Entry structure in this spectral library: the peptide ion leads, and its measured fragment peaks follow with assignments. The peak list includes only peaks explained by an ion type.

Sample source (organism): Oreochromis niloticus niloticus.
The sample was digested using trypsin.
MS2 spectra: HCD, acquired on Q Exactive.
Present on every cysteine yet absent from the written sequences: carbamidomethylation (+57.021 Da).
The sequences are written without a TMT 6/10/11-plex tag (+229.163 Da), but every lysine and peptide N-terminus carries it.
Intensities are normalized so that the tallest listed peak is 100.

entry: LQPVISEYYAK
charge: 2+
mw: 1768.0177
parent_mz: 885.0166
mz: [230.171, 471.314, 343.255, 376.277, 1298.723, 447.314, 315.260, 667.436, 989.516, 610.378, 136.076, 443.320, 780.520, 773.440, 996.594, 197.129, 639.441, 1102.597, 169.134, 1159.660, 1426.772, 902.488, 867.554, 876.505, 568.369, 101.072, 704.889, 325.188]
intensity: [100, 61, 48, 35, 26, 20, 18, 18, 15, 12, 10, 9, 9, 8, 7, 7, 6, 6, 5, 4, 4, 4, 4, 4, 2, 2, 2, 2]
label: ["intact tag", "b2", "b1", "y1", "y9", "y2", "a1", "b4", "y6", "y3", "imm Y", "a2", "b5", "y4", "b7", "internal-PV", "a4", "y7", "internal-PV-CO", "b8", "y10", "y5", "b6", "p-NH3++", "b3", "imm Q", "y10-H2O++", "internal-QPV"]
Est. probability: 0.99

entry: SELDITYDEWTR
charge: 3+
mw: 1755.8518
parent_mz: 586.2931
mz: [674.358, 136.076, 706.318, 591.290, 446.246, 869.380, 175.119, 230.171, 237.124, 159.092, 787.442, 559.331, 462.248, 970.427, 276.167, 259.140, 870.478, 102.056, 888.486, 279.099, 201.124, 418.251, 158.093, 245.078, 288.135, 531.337, 317.203, 215.140, 445.221, 265.119, 197.129, 759.445, 229.119, 408.141, 251.104, 573.279, 243.135]
intensity: [100, 58, 26, 23, 23, 22, 21, 20, 16, 15, 13, 13, 12, 12, 9, 9, 8, 6, 6, 6, 6, 5, 4, 4, 4, 4, 4, 4, 3, 3, 3, 3, 3, 3, 3, 3, 2]
label: ["b4", "imm Y", "y5", "y4", "b2", "y6", "y1", "intact tag", "internal-TY-CO", "imm W", "b5", "b3", "y3", "y7", "y2", "y2-NH3", "b6-H2O", "imm E", "b6", "internal-YD", "internal-LD-CO", "a2", "y1-NH3", "internal-DE", "internal-WT", "a3", "b1", "internal-IT", "y3-NH3", "internal-TY", "internal-IT-H2O", "a5", "internal-LD", "internal-YDE", "internal-YD-CO", "y4-H2O", "internal-EL"]
Est. probability: 0.99